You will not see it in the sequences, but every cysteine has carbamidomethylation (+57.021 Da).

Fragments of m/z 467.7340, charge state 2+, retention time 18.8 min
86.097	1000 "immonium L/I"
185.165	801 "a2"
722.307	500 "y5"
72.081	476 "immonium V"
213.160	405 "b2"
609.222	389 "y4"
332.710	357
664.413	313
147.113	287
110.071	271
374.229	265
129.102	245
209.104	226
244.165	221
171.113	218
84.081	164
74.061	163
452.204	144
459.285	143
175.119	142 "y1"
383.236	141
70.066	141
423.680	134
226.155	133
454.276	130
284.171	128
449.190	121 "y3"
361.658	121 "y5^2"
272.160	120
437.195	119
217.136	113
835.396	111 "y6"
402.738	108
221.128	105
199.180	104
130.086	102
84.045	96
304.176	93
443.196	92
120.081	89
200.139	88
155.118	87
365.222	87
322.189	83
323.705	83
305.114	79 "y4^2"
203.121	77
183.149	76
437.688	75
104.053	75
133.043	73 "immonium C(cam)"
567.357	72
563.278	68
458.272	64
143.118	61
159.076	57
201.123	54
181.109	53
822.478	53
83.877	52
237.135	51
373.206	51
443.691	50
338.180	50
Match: VLLCNCR (95%)
Theoretical neutral mass: 933.4524 Da | Precursor error: +1.1 ppm | Bonds covered: 5 of 6 | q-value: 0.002 | Protein match: Laminin N-terminal domain-containing protein (PSYICH_LOCUS15765, A0A9P0GN32) | Position in protein: 46-52 | Organism: Psylliodes chrysocephalus | Precursor neutral mass: 933.453 Da | Residues the ladder does not order: N5-C6

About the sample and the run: Derived from Psylliodes chrysocephalus. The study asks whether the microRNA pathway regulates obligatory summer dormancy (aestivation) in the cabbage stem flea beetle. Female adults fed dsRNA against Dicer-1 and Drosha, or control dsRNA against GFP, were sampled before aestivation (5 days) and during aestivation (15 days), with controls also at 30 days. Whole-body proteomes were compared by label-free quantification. Cleaved with trypsin. Setup: Q Exactive, HCD.